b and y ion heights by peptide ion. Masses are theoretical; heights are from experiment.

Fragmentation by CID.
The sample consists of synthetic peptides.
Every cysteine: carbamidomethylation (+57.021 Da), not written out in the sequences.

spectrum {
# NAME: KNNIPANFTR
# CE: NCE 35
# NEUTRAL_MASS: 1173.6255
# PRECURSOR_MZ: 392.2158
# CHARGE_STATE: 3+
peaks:
122.076   1 (b2^2); 175.119   24 (y1); 179.098   1 (b3^2); 212.121   10 (y3^2); 235.640   44 (b4^2)
243.145   7 (b2); 269.143   26 (y4^2); 276.167   30 (y2); 284.166   67 (b5^2); 304.661   6 (y5^2)
319.685   44 (b6^2); 353.188   81 (y6^2); 357.188   22 (b3); 376.706   18 (b7^2); 409.730   8 (y7^2)
423.235   33 (y3); 450.240   100 (b8^2); 466.751   9 (y8^2); 470.272   66 (b4); 500.764   10 (b9^2)
523.773   27 (y9^2); 537.278   62 (y4); 567.325   4 (b5); 608.315   13 (y5); 638.362   32 (b6)
705.368   15 (y6); 752.405   2 (b7)
}

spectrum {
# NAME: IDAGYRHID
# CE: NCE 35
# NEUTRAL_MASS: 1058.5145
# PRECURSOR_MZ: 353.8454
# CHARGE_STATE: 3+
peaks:
134.045   1 (y1); 192.598   1 (y3^2); 229.118   8 (b2); 247.129   2 (y2); 270.648   1 (y4^2)
300.155   1 (b3); 380.690   3 (y6^2); 384.188   1 (y3); 407.204   6 (b7^2); 416.209   58 (y7^2)
463.746   4 (b8^2); 473.723   100 (y8^2); 540.289   1 (y4); 676.341   1 (b6); 703.352   1 (y5)
760.374   1 (y6); 813.400   1 (b7)
}

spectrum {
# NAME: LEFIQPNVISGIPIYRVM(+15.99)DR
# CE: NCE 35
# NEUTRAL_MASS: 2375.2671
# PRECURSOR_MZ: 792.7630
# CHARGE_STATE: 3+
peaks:
243.134   3 (b2); 290.146   1 (y2); 390.202   8 (b3); 428.211   1 (y6^2); 437.181   1 (y3)
503.286   6 (b4); 533.279   3 (y8^2); 536.250   1 (y4); 618.332   1 (y10^2); 631.345   12 (b5)
661.848   2 (y11^2); 692.351   1 (y5); 718.390   4 (y12^2); 728.398   2 (b6); 824.946   1 (y14^2)
842.441   1 (b7); 855.414   1 (y6); 873.472   100 (y15^2); 921.020   1 (b16^2); 937.501   30 (y16^2)
941.509   1 (b8); 968.498   1 (y7); 970.554   1 (b17^2); 994.043   18 (y17^2); 1044.072   1 (b18^2)
1054.593   1 (b9); 1065.551   1 (y8); 1067.578   21 (y18^2); 1101.585   3 (b19^2); 1141.625   1 (b10)
1178.635   1 (y9); 1198.647   1 (b11); 1311.731   1 (b12); 1322.688   1 (y11); 1408.783   1 (b13)
}